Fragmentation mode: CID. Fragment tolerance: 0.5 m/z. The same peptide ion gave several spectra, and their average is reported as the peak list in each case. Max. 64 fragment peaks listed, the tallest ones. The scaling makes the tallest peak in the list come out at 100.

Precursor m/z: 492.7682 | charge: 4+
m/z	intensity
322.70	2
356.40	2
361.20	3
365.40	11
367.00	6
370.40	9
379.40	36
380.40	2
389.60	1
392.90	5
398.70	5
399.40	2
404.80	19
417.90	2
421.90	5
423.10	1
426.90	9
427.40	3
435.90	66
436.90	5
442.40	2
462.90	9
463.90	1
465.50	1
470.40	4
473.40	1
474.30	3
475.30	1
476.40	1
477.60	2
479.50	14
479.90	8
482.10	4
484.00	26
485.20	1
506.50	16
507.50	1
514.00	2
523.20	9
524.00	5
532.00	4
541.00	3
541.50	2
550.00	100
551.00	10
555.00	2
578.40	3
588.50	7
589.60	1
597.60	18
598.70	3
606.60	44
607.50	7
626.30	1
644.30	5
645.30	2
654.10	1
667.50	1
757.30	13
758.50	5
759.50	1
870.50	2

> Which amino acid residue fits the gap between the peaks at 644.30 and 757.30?
The spacing of 113.00 matches leucine or isoleucine (L/I), whose residue mass is 113.08.

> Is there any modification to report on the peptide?
None.

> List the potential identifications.
SSRPDTLLSSEQPLRPGK
Posterior probability: 99%

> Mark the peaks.
- b7 2+, 379.40
- y11 3+, 404.80
- b8 2+, 435.90
- y8 2+, 462.90
- b9 2+, 479.50
- y9 2+, 506.50
- b10 2+, 523.20
- y10 2+, 550.00
- y11-H2O 2+, 597.60
- y11 2+, 606.60
- b6, 644.30
- b6 iso1, 645.30
- b7, 757.30

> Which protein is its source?
Microtubule-associated protein 1A (Map1a, P34926), residues 2375 to 2392.

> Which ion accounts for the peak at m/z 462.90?
The ion y8 2+ gives the peak at m/z 462.90; it corresponds to the last 8 residues (EQPLRPGK), charge 2+.

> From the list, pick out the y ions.
y8, y9, y10 and y11.

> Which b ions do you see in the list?
b6, b7, b8, b9 and b10.